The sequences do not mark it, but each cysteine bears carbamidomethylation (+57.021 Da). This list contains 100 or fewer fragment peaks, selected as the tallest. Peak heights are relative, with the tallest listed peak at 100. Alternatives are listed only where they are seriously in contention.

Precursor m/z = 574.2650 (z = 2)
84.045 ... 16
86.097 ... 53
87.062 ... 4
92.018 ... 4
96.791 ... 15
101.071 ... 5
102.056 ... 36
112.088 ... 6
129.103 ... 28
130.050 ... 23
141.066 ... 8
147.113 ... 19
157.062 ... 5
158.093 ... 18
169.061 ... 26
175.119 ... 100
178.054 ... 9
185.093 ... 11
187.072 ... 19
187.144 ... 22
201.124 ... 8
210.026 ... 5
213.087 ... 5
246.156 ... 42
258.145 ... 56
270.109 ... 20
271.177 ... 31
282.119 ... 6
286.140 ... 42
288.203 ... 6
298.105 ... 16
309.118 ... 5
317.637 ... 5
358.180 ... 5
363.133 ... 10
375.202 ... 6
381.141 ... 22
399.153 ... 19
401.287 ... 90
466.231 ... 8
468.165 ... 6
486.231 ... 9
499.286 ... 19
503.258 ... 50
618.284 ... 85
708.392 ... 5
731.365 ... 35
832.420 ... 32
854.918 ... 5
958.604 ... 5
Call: EGETLDQEAR
Reliability: secure
Other candidates: none found
PTMs: none | Molecular formula: C45H74N14O21 | Mass error: +0.1 ppm | Explained intensity: 53% | Cleavages seen: 8 of 9 | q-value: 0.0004 | Observed mass: 1146.515 Da
Fragment annotation:
  175.12 y1
  246.16 y2
  375.20 y3
  503.26 y4
  618.28 y5
  731.37 y6
  832.42 y7
  187.07 b2
  158.09 y1-NH3
  486.23 y4-NH3
  169.06 b2-H2O
  298.11 b3-H2O
  399.15 b4-H2O
  102.06 a1
  84.05 Imm-E-H2O
  86.10 Imm-L/I
  101.07 Imm-Q
  112.09 Imm-R-NH3

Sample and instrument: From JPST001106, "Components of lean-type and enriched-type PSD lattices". Enzyme: trypsin. Measured on Q Exactive (HCD).